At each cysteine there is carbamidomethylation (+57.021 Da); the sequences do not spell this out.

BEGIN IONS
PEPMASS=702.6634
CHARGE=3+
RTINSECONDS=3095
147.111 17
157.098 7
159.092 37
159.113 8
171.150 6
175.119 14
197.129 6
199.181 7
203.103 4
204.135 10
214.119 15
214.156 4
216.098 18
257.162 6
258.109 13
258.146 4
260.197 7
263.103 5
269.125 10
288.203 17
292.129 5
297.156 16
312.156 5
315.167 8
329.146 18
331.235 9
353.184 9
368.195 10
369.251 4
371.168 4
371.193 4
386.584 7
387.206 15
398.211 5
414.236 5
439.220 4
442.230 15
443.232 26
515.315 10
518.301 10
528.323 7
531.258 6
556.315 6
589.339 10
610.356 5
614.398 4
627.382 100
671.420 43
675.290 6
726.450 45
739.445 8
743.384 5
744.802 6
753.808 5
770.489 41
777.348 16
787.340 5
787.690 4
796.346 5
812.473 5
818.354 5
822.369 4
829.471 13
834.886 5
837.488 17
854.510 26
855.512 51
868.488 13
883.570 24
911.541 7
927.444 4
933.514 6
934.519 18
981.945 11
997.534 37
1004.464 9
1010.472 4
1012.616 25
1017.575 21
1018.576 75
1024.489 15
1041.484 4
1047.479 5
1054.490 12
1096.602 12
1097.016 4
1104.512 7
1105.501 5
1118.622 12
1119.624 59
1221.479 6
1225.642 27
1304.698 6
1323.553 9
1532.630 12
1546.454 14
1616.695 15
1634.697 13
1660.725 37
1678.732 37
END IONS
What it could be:
1. VSQLPVDGTFPTGTTQYEK plus a calcium ion in place of two protons (+37.947 Da), site not determined - 35%
Labelled peaks: 147.111 y1, 159.113 a2, 258.146 y2-H2O, 297.156 b3-H2O, 315.167 b3, 439.220 y3, 777.348 b7, 927.444 y8, 1024.489 y9, 1660.725 y15-H2O, 1678.732 y15

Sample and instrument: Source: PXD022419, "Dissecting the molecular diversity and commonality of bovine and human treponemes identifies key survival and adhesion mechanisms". Conditions of this sample: organism: Treponema phagedenis; material: cell pellet. Proteolytic enzyme: trypsin. Spectra from Q Exactive.